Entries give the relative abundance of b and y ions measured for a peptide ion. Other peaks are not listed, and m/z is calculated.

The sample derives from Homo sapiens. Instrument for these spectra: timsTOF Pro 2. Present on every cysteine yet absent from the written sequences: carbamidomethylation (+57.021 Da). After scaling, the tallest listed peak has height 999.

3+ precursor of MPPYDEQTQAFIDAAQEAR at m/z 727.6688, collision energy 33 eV
229.101 111 b2
287.651 104 y5++
326.153 75 b3
375.199 52 y3
380.683 104 y7++
437.225 108 y8++
489.217 16 b4
503.257 91 y4
510.759 98 y9++
546.278 90 y10++
574.294 278 y5
604.244 87 b5
610.307 80 y11++
645.331 331 y6
660.831 90 y12++
733.286 81 b6
760.358 999 y7
861.345 142 b7
873.442 883 y8
962.392 204 b8
976.953 90 y17++
1020.511 127 y9
1025.479 82 y18++
1090.451 94 b9
1091.548 111 y10
1161.488 237 b10
1219.607 64 y11
1308.557 77 b11
1320.654 68 y12
1421.641 65 b12

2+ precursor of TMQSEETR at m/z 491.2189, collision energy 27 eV
276.167 694 y2
405.209 509 y3
534.252 527 y4
621.284 999 y5
749.342 953 y6
880.383 462 y7

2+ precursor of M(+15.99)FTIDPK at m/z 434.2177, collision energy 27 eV
244.166 999 y2
295.111 260 b2
359.193 171 y3
396.159 188 b3
472.277 594 y4
509.243 120 b4
573.324 682 y5
624.270 271 b5
720.393 137 y6
721.323 29 b6

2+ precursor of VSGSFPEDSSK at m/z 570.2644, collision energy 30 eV
244.129 110 b3
321.177 143 y3
331.161 89 b4
436.204 148 y4
478.230 167 b5
565.246 94 y5
662.299 999 y6
809.368 390 y7
819.352 17 b8
896.400 99 y8
953.421 413 y9
993.416 51 b10
1040.453 813 y10

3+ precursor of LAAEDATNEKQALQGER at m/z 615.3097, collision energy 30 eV
256.166 180 b3
361.183 62 y3
385.208 125 b4
465.262 141 y8++
489.242 132 y4
500.235 104 b5
529.783 148 y9++
571.272 176 b6
586.283 166 b11++
586.805 55 y10++
602.326 102 y5
621.802 224 b12++
637.328 215 y11++
672.320 123 b7
672.847 289 y12++
673.363 106 y6
678.344 51 b13++
730.360 423 y13++
786.363 166 b8
794.882 243 y14++
801.421 187 y7
830.400 999 y15++
865.919 301 y16++
929.516 116 y8
1043.500 51 b10
1058.559 109 y9
1171.559 150 b11
1172.602 113 y10